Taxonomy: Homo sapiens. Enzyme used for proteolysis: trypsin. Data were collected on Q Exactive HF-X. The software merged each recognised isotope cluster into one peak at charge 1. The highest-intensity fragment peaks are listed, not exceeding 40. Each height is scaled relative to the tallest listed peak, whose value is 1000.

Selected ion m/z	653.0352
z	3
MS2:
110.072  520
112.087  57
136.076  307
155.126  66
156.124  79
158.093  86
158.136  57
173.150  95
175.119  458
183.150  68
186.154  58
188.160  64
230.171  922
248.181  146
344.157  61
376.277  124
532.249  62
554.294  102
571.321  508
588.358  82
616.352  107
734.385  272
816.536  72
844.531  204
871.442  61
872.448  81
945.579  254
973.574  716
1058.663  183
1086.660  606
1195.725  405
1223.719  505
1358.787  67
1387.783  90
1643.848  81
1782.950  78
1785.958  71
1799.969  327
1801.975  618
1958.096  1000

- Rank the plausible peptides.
  [+229.1629]-GK[+229.1629]AEELHYPLGER
P(correct): 99%
Other possibilities: none

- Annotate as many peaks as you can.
  whole tag at 230.171; b5 at 973.574; b6 at 1086.660; Imm-H at 110.072; y5 at 571.321; b7 at 1223.719; y1 at 175.119; a7 at 1195.725; Imm-Y at 136.076; y6 at 734.385; a5 at 945.579; b4 at 844.531; a6 at 1058.663; y5-NH3 at 554.294; y1-NH3 at 158.093; a4 at 816.536; y7 at 871.442; y3-NH3 at 344.157; Imm-R-NH3 at 112.087

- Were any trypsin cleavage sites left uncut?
  No cut occurred after K2, so the count is 1.

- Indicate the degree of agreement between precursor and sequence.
  The computed m/z is 653.0351; the error is therefore +0.2 ppm.